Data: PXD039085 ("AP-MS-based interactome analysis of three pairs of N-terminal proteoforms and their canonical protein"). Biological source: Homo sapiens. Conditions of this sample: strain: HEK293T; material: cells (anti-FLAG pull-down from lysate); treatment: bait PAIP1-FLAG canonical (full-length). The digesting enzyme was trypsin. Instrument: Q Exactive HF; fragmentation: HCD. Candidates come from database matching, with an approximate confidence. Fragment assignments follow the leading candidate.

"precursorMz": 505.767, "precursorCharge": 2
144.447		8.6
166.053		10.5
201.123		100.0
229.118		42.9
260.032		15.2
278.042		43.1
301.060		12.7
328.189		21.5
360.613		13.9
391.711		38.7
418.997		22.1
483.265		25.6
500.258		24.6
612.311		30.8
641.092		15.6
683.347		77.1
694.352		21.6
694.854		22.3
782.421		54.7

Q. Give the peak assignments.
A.
a2: 201.12
b2: 229.12
b3: 328.19
y7(2+): 391.71
y4: 483.27
y5: 612.31
y6: 683.35
y7: 782.42

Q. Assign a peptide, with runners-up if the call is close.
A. DLVAEHQAK
Confidence: 0.99
Not ruled out: none

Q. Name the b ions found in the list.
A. b2 and b3.